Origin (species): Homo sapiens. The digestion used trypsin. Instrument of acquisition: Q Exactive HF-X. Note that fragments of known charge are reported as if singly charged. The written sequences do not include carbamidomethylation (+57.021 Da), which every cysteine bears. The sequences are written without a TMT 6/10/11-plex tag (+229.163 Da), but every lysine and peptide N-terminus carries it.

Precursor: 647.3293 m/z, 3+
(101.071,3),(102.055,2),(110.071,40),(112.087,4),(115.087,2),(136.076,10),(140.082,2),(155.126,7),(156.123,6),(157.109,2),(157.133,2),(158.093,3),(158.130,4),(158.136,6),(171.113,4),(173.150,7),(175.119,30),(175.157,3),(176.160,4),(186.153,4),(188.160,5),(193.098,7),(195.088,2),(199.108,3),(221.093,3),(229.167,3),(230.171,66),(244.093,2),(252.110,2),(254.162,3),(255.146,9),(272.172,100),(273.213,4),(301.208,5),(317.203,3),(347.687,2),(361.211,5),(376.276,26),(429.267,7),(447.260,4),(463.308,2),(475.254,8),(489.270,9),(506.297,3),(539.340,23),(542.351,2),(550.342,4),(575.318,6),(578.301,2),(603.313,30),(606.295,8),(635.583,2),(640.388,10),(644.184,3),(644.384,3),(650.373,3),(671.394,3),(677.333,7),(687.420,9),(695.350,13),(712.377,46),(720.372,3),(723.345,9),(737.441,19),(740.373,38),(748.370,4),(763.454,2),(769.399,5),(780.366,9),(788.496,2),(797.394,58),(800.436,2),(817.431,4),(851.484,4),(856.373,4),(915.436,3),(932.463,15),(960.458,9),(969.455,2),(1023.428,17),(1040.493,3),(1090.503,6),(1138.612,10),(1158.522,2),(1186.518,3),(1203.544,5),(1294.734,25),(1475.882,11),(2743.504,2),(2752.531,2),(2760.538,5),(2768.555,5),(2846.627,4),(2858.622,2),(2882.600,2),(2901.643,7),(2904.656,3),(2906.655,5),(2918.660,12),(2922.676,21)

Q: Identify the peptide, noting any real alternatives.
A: MQNHGYENPTYK (confident)

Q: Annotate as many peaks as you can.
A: 101.071: imm(Q) | 102.055: imm(E) | 110.071: imm(H) | 136.076: imm(Y) | 230.171: tag ion | 361.211: b1 | 376.276: y1 | 489.270: b2 | 539.340: y2 | 575.318: a3 | 603.313: b3 | 640.388: y3 | 712.377: a4 | 723.345: b4-NH3 | 737.441: y4 | 740.373: b4 | 769.399: a5 | 780.366: b5-NH3 | 797.394: b5 | 851.484: y5 | 932.463: a6 | 960.458: b6 | 1186.518: b8-NH3 | 1203.544: b8

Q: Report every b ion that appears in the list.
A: b1, b2, b3, b4, b5, b6 and b8.